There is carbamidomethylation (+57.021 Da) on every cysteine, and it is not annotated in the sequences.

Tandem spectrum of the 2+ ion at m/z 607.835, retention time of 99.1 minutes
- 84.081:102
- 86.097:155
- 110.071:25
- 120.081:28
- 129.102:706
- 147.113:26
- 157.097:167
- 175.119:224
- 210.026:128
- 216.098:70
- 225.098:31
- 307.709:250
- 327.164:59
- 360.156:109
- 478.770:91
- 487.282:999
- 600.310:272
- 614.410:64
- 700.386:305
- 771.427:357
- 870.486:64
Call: GVSTVAPDLVEK
Confidence in the match: strong, 90%
Other possibilities: nothing close
Formula: C53H91N13O19; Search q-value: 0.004; Protein's organism: Pseudomonas putida; Precursor neutral mass: 1213.655 Da; Residues the ladder does not order: G1-V2, S3-T4, P7-E11
Fragment annotation: 84.081: imm(K-NH3) | 86.097: imm(L/I) | 129.102: a2 | 147.113: y1 | 157.097: b2 | 327.164: b4-H2O | 700.386: y6 | 771.427: y7 | 870.486: y8

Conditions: Organism of origin: Pseudomonas putida KT2440. The sample: strain: PaW85 (KT2440 isogenic); material: whole cells; genotype: wild type; medium: M9 glucose + casamino acids; time: mid-log phase. The protease here was trypsin. The mass spectrometer was LTQ Orbitrap XL.